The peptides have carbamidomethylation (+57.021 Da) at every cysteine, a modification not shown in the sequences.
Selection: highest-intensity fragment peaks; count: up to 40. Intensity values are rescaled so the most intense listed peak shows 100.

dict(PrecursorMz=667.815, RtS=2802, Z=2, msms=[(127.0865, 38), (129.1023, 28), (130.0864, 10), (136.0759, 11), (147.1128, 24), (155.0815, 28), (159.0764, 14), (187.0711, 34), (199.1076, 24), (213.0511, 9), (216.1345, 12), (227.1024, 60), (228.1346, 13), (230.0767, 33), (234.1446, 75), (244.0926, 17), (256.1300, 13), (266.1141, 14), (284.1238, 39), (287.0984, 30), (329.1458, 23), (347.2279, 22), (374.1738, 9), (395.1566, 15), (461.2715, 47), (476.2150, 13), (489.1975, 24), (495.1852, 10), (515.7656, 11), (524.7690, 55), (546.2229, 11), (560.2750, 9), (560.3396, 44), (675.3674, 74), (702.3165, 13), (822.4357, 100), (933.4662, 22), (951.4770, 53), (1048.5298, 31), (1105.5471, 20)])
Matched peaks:
  147.11 y1 +K
  234.14 y2 +S
  347.23 y3 +L
  461.27 y4 +N
  560.34 y5 +V
  675.37 y6 +D
  822.44 y7 +F
  951.48 y8 +E
  1048.53 y9 +P
  524.77 y9^2
  1105.55 y10 +G
  230.08 b2 +[Carbamyl]-GE
  287.10 b3 +G
  129.10 y1-18
  130.09 y1-17
  216.13 y2-18
  933.47 y8-18
  515.77 y9-18^2
  495.19 b5-18
  127.09 int GP-28
  155.08 int GP
  159.08 int EG-28
  187.07 int EG
  199.11 int PE-28
  227.10 int PE
  228.13 int NL
  266.11 int EGP-18
  284.12 int EGP
  329.15 int DVN
  374.17 int PEF
  476.22 int FDVN
  489.20 int PEFD
Best candidate: [Carbamyl]-GEGPEFDVNLSK (very high)
Formula: C57H87N15O22; Calculated monoisotopic mass: 1333.6150 Da; Explained intensity: 91%; Cleavages seen: 10 of 11; From protein: Neuroblast differentiation-associated protein AHNAK (AHNAK, Q09666); Order taken from the database: G1-E2

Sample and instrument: The sample material stems from Homo sapiens. Sample conditions: clinical group: histologically normal; time: adult; material: monocytes; extract: basic reversed-phase peptide fractionation; method: basic reversed-phase fractionation, LTQ Orbitrap Elite; fraction: 23. The digestion used trypsin. Fragmentation: HCD.